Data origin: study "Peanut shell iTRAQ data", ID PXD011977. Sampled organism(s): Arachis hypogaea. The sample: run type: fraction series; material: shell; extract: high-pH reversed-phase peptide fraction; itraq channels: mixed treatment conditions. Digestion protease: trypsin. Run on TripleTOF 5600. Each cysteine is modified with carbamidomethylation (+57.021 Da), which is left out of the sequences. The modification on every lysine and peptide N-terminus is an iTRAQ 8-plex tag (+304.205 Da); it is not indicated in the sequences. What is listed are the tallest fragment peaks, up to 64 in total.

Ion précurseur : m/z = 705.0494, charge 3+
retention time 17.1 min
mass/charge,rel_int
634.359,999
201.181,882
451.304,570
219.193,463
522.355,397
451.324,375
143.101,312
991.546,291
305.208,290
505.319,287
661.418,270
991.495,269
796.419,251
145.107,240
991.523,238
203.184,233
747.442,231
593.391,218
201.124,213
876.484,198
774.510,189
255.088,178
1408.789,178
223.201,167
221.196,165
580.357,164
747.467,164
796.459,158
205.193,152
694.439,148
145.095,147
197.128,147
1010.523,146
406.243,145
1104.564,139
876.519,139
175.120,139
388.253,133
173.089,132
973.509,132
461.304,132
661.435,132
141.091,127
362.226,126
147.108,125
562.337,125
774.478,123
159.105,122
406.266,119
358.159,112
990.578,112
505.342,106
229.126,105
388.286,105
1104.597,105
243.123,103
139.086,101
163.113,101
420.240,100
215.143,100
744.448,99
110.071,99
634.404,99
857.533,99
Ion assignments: b3 (634.359), y2 (522.355), y1 (451.324), y8-H2O (991.546), b2 (505.319), y13-NH3++ (796.419), b6 (991.523), y3 (593.391), b5 (876.484), b4 (747.467), y4 (694.439), b6-H2O (973.509), b1 (406.266), int IED (358.159), b7 (1104.597)
Plausible peptides:
* TVEIEDLNGGSTAAK (0.99)
Monoisotopic mass: 2112.1524 Da; Precursor mass error: -12.3 ppm; Share of listed intensity explained: 31%; Bond coverage: 11 of 14; Observed mass: 2112.126 Da; Order not fixed by the main ion series: N8-S11